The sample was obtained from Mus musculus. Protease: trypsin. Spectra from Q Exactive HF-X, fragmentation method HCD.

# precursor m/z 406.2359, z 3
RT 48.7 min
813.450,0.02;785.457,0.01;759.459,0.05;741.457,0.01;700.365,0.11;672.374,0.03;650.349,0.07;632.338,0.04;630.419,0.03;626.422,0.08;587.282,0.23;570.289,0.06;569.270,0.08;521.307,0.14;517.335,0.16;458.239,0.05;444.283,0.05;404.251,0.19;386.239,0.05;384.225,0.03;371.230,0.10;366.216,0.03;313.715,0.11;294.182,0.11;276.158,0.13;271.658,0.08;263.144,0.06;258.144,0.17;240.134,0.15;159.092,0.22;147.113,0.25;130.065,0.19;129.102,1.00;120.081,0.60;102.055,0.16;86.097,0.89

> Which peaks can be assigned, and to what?
147.113 = y1, 276.158 = y2, 404.251 = y3, 517.335 = y4, 630.419 = y5, 759.459 = y6, 444.283 = y7++, 458.239 = b4, 587.282 = b5, 700.365 = b6, 813.450 = b7, 129.102 = y1-H2O, 258.144 = y2-H2O, 386.239 = y3-H2O, 741.457 = y6-H2O, 371.230 = y6-H2O++, 569.270 = b5-H2O, 672.374 = a6, 785.457 = a7, 86.097 = Imm-L/I, 102.055 = Imm-E, 120.081 = Imm-F

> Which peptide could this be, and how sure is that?
- (-17.03)-QAFKELLKEK	99%

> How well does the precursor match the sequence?
The m/z calculates to 406.2361, so the error is -0.4 ppm.

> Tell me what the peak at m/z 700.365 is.
That's b6 at m/z 700.365, in other words the first 6 residues (QAFKEL), charge 1+.